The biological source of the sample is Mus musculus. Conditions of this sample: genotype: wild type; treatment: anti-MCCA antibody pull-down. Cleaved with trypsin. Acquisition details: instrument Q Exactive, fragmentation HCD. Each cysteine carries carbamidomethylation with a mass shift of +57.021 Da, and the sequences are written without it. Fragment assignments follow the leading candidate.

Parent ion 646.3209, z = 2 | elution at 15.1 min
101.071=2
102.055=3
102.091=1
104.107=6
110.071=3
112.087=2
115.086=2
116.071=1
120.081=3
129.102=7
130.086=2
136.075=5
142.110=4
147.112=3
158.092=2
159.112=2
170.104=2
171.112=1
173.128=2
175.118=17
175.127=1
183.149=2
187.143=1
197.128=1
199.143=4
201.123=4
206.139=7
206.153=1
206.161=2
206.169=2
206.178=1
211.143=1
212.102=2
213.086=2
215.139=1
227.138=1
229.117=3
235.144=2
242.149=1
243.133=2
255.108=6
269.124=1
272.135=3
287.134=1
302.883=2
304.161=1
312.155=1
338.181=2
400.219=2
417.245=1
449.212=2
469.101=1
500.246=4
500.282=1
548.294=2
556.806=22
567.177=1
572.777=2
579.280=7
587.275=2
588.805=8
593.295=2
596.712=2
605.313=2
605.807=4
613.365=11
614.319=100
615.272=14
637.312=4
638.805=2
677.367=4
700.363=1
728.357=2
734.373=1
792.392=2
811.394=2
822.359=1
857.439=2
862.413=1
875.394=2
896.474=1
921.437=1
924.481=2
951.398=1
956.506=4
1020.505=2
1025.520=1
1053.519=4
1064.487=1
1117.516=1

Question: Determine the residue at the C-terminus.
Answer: It is arginine (R).

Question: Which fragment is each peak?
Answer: 175.118 [y1], 304.161 [y2], 417.245 [y3], 677.367 [y5], 792.392 [y6], 921.437 [y7], 1020.505 [y8], 588.805 [y9²⁺], 272.135 [b2], 500.246 [b4], 615.272 [b5], 728.357 [b6], 875.394 [b7], 1117.516 [b9], 158.092 [y1-NH3], 287.134 [y2-NH3], 400.219 [y3-NH3], 500.282 [y4-CH4SO], 613.365 [y5-CH4SO], 857.439 [y7-CH4SO], 956.506 [y8-CH4SO], 556.806 [y9-CH4SO²⁺], 255.108 [b2-NH3], 811.394 [b7-CH4SO], 924.481 [b8-CH4SO], 1053.519 [b9-CH4SO], 587.275 [a5], 700.363 [a6], 614.319 [precursor-CH4SO²⁺], 637.312 [precursor-H2O²⁺], 102.055 [imm(E)], 112.087 [imm(R-NH3)]

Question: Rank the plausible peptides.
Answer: DRVEDLM(+15.99)LER [very strong, 99%]

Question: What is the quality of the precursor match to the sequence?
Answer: Since the calculated m/z is 646.3192, the error works out to +2.7 ppm.

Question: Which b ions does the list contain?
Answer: b2, b4, b5, b6, b7 and b9.